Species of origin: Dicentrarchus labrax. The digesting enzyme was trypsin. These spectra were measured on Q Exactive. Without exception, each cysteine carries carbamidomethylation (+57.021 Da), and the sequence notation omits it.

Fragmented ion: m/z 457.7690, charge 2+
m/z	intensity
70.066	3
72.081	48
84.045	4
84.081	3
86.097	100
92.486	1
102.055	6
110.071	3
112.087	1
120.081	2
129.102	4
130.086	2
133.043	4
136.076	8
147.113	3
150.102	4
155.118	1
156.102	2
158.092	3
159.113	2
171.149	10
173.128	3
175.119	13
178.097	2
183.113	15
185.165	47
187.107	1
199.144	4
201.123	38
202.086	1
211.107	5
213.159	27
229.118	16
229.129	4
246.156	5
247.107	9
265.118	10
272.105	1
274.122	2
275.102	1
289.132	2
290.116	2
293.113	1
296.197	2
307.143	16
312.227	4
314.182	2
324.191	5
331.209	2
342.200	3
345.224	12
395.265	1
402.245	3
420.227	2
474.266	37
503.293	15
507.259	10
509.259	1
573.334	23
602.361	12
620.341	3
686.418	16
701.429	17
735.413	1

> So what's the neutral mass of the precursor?
Computed: 913.523 Da. Method: (m/z − 1.00728) × 2.

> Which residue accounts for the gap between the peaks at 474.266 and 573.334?
The gap amounts to 99.068; the matching residue is valine (V) at residue mass 99.068.

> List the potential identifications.
EVLVEVAR
Chance of being right: 0.99

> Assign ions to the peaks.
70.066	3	?
72.081	48	immonium V
84.045	4	immonium E-H2O
84.081	3	?
86.097	100	immonium L/I
92.486	1	?
102.055	6	a1
110.071	3	?
112.087	1	immonium R-NH3
120.081	2	?
129.102	4	?
130.086	2	?
133.043	4	?
136.076	8	?
147.113	3	?
150.102	4	?
155.118	1	?
156.102	2	?
158.092	3	y1-NH3
159.113	2	?
171.149	10	?
173.128	3	?
175.119	13	y1
178.097	2	?
183.113	15	?
185.165	47	VL-CO internal
187.107	1	?
199.144	4	?
201.123	38	a2
202.086	1	?
211.107	5	b2-H2O
213.159	27	VL internal
229.118	16	b2
229.129	4	y2-NH3
246.156	5	y2
247.107	9	?
265.118	10	?
272.105	1	?
274.122	2	?
275.102	1	?
289.132	2	?
290.116	2	?
293.113	1	?
296.197	2	?
307.143	16	?
312.227	4	VLV internal
314.182	2	?
324.191	5	b3-H2O
331.209	2	?
342.200	3	b3
345.224	12	y3
395.265	1	?
402.245	3	?
420.227	2	?
474.266	37	y4
503.293	15	?
507.259	10	?
509.259	1	?
573.334	23	y5
602.361	12	?
620.341	3	?
686.418	16	y6
701.429	17	?
735.413	1	?